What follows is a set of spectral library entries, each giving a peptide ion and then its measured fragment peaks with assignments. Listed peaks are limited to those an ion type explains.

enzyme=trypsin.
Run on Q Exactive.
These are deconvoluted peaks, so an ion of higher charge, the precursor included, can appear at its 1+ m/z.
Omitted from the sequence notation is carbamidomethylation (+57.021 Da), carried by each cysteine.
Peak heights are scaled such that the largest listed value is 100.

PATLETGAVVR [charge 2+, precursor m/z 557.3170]
141.066 10 internal-TG-H2O
141.102 85 a(2)
159.076 9 internal-TG
169.097 98 b(2)
173.091 7 internal-AT
175.119 32 y(1)
187.144 28 internal-TL-CO
197.127 8 internal-TL-H2O
215.139 8 internal-TL
242.151 6 a(3)
252.134 29 b(3)-H2O
257.160 4 y(2)-NH3
270.145 51 b(3)
274.187 3 y(2)
329.179 3 internal-TGAV
365.218 6 b(4)-H2O
383.226 4 b(4)
444.293 6 y(4)
499.783 4 y(10)-H2O++
501.311 25 y(5)
548.309 12 prec-H2O++
602.358 73 y(6)
713.391 11 y(7)-H2O
731.402 100 y(7)
844.483 52 y(8)
927.526 4 y(9)-H2O
945.535 92 y(9)
998.545 6 y(10)-H2O
1016.568 51 y(10)
Match probability: 0.99